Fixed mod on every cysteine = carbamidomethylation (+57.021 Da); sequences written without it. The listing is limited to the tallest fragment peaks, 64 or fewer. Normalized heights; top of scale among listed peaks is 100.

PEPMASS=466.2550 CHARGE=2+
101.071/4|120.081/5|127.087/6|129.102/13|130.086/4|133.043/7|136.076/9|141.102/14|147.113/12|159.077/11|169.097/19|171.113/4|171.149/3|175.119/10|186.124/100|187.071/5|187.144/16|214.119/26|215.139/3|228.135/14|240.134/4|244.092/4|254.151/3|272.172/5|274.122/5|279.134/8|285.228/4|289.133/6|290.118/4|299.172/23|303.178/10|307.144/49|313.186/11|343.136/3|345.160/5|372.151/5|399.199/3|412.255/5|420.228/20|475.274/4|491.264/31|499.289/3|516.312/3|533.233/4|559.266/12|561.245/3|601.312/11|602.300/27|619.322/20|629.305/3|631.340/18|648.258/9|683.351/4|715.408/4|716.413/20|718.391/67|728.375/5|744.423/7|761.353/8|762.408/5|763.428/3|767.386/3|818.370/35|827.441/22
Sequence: NVVQALCK
Reliability: 99%
Mods: only the fixed ones
Molecular formula: C39H70N12O12S
Theoretical neutral mass: 930.4957 Da
Explained intensity: 57%
Bonds covered: 6 of 7
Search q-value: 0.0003
Precursor neutral mass: 930.495 Da
Peptide ends: one end was not made by the enzyme
Peak labels: 101.07 is Imm-Q, 129.10 is y1-18, 130.09 is y1-17, 133.04 is Imm-C(cam), 147.11 is y1, 186.12 is a2, 214.12 is b2, 228.14 is int. VQ, 274.12 is int. LC, 289.13 is y2-18, 290.12 is y2-17, 299.17 is int. VQA, 307.14 is y2, 313.19 is b3, 345.16 is int. ALC, 412.26 is int. VQAL, 420.23 is y3, 491.26 is y4, 602.30 is y5-17, 619.32 is y5, 718.39 is y6, 767.39 is b7-18

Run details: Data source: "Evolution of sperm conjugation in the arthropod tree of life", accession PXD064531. The proteins were cleaved with trypsin. Instrument of acquisition: Orbitrap Fusion Lumos.